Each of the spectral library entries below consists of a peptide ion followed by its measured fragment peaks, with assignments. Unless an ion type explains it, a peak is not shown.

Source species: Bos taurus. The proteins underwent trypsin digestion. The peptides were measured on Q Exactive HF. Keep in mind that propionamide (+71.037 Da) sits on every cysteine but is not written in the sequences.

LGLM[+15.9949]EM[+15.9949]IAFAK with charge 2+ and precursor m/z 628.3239
102.056 / 306 "immonium E"
104.053 / 293 "immonium M"
120.081 / 805 "immonium F"
129.103 / 779 "y1-H2O"
130.086 / 500 "y1-NH3"
143.118 / 627 "a2"
147.113 / 1000 "y1"
171.114 / 611 "b2"
218.150 / 875 "y2"
284.196 / 388 "b3"
365.218 / 646 "y3"
436.258 / 407 "y4"
486.730 / 559 "y8++"
549.339 / 404 "y5"
761.416 / 405 "y7-CH4SO"
825.420 / 932 "y7"
908.450 / 571 "y8-CH4SO"
972.451 / 458 "y8"
Conf.: 0.99